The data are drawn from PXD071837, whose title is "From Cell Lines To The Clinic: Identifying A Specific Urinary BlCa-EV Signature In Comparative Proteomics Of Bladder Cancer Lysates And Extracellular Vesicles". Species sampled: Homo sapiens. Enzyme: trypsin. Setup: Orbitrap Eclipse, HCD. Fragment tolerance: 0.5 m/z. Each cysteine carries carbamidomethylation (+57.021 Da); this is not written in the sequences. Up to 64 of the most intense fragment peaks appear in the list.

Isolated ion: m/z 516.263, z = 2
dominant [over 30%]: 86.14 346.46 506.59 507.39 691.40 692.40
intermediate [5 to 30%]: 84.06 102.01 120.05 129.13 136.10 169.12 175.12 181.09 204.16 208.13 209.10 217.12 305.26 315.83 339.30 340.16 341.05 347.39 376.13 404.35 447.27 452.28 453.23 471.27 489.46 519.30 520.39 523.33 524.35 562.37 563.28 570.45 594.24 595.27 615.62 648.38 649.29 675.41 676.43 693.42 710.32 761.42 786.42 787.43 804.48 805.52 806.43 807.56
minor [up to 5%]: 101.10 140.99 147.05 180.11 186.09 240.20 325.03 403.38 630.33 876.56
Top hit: QPMLDAATGK (prob. 99%)
Formula: C43H74N12O15S
Calculated monoisotopic mass: 1030.5117 Da
Matched intensity: 40%
From protein: Negative elongation factor E (NELFE, P18615)
Taxon: Homo sapiens
Neutral mass: 1030.511 Da
Residues the ladder does not order: Q1-P2
Ions assigned: 86.14: Imm-L/I; 101.10: a1; 129.13: y1-H2O; 147.05: y1; 186.09: y2-H2O; 204.16: y2; 208.13: b2-H2O; 305.26: y3; 339.30: b3-H2O; 340.16: b3-NH3; 376.13: y4; 447.27: y5; 453.23: b4-NH3; 507.39: parent-H2O++; 562.37: y6; 563.28: y6 isotope; 675.41: y7; 676.43: y7 isotope; 710.32: b7-NH3; 806.43: y8; 807.56: y8 isotope